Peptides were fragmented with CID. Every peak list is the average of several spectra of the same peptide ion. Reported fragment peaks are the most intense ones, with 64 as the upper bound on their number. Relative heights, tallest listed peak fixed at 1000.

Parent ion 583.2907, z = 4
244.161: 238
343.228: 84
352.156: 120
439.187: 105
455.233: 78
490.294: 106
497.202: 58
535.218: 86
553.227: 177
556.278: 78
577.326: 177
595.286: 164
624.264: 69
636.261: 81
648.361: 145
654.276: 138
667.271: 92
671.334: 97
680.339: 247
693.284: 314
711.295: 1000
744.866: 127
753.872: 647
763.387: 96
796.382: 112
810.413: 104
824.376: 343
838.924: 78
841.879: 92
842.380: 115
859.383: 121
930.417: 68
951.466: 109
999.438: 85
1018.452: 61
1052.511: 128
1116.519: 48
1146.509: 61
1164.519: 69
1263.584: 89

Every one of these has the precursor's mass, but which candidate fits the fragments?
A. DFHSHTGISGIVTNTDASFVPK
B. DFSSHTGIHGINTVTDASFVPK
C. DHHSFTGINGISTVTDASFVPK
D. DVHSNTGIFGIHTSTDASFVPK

DVHSNTGIFGIHTSTDASFVPK, candidate D. Totals of matched b and y ions: 8 for A, 7 for B, 8 for C and 20 for D.

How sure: 99%
Identified fragments: 244.161 = y2 | 343.228 = y3 | 352.156 = b3 | 439.187 = b4 | 455.233 = internal-FGIH | 490.294 = y4 | 535.218 = b5-H2O | 553.227 = b5 | 577.326 = y5 | 595.286 = y11++ | 636.261 = b6-H2O | 648.361 = y6 | 654.276 = b6 | 671.334 = y13-H2O++ | 680.339 = y13++ | 693.284 = b7-H2O | 711.295 = b7 | 744.866 = y14-H2O++ | 753.872 = y14++ | 763.387 = y7 | 796.382 = a8 | 810.413 = y15++ | 824.376 = b8 | 838.924 = y16++ | 841.879 = b16++ | 842.380 = b16++ isotope | 951.466 = y9 | 1052.511 = y10